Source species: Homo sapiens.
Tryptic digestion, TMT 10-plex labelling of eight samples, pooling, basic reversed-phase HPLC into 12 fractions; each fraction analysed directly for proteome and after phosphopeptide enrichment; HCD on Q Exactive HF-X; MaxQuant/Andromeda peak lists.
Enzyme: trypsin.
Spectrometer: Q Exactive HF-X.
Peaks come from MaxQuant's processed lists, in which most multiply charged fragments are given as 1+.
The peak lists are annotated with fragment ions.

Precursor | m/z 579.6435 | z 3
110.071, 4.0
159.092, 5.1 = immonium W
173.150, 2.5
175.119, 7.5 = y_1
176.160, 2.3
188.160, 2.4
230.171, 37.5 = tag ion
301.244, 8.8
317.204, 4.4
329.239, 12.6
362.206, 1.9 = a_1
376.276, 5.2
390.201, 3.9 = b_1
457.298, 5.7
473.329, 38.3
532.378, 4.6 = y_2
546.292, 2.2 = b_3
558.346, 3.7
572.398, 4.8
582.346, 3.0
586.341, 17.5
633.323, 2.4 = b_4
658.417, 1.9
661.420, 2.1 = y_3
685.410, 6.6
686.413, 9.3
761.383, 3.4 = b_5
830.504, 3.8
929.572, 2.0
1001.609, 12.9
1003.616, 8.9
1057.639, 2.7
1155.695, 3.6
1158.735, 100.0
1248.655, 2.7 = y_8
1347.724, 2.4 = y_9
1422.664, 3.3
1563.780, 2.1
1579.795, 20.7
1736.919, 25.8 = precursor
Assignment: [TMT6plex]-C[Carbamidomethyl]VGSQWEEK[TMT6plex]R, probability 0.90
Mods: a TMT 6/10/11-plex tag on the N-terminus, carbamidomethylation on C1 and a TMT 6/10/11-plex tag on K9
Calculated monoisotopic mass: 1735.9081 Da
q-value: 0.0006
Protein: Adhesion G protein-coupled receptor F5 (ADGRF5, Q8IZF2)
Position in protein: 708-717
Observed mass: 1735.909 Da
Stretches of unproven order: W6-E7